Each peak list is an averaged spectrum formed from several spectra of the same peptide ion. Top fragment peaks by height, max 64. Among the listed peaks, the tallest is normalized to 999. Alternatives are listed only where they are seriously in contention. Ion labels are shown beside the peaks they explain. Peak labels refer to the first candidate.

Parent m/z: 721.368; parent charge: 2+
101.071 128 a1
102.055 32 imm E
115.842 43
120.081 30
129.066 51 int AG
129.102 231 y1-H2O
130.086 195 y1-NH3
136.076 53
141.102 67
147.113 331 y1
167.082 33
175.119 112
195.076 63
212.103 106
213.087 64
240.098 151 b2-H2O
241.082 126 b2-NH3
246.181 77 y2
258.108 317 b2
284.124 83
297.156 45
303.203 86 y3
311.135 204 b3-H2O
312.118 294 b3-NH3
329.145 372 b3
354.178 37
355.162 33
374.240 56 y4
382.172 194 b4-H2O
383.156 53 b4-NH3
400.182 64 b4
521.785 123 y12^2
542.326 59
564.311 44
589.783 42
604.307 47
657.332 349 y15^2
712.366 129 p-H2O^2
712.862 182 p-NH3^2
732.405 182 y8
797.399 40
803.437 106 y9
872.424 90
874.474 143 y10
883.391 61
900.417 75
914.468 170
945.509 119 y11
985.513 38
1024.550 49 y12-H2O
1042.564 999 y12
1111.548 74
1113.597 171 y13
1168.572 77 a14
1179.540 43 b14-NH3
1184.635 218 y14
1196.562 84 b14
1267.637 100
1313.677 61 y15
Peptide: QEAAPAAAP[Dioxidation]ASAAGVK - very strong, 99%
Modifications: dioxidation on P9
Formula: C60H100N18O23
Monoisotopic mass: 1440.7209 Da
Matched intensity: 79%
Bond coverage: 12 of 15

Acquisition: Sampled organism(s): Escherichia coli. Peptides were fragmented with HCD.